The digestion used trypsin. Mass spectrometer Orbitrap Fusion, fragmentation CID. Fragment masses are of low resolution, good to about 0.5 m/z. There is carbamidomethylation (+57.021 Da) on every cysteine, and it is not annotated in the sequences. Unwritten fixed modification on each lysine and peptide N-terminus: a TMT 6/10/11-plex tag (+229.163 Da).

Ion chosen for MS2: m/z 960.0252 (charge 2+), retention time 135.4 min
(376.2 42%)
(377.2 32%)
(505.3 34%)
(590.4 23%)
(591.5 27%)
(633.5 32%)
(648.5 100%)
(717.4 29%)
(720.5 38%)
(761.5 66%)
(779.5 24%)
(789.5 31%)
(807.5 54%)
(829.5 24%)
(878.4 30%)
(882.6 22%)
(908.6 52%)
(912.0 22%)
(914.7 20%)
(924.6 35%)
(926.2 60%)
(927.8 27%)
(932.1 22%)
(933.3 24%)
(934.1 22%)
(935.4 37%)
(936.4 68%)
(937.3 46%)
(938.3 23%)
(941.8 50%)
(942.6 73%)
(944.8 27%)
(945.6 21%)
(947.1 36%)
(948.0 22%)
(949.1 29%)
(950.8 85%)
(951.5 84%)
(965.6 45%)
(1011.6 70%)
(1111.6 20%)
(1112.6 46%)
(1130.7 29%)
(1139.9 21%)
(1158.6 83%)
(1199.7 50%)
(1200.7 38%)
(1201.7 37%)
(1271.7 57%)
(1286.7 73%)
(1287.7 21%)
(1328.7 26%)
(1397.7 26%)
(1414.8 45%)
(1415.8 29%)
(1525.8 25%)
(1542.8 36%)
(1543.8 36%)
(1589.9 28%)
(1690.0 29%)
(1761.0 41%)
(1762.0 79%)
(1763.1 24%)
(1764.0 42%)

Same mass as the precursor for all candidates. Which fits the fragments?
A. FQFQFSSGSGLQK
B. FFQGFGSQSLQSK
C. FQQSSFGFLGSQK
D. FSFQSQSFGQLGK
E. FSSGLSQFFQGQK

C, sequence FQQSSFGFLGSQK. Matched fragment ions of the b and y series: 11 for A, 6 for B, 21 for C, 7 for D and 7 for E.

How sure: 0.99
Fragment assignments:
y1 376.2
b2 505.3
y3 591.5
b3 633.5
y4 648.5
b4 720.5
y5 761.5
a5 779.5
b5-H2O 789.5
b5 807.5
y6 908.6
precursor-H2O²⁺ 950.8
y7 965.6
b7 1011.6
y8 1112.6
b8 1158.6
y9 1199.7
y9+i 1200.7
b9 1271.7
y10 1286.7
y10+i 1287.7
b10 1328.7
b11-H2O or y11-NH3 1397.7
y11 1414.8
b11 1415.8
b12-H2O or y12-NH3 1525.8
y12 1542.8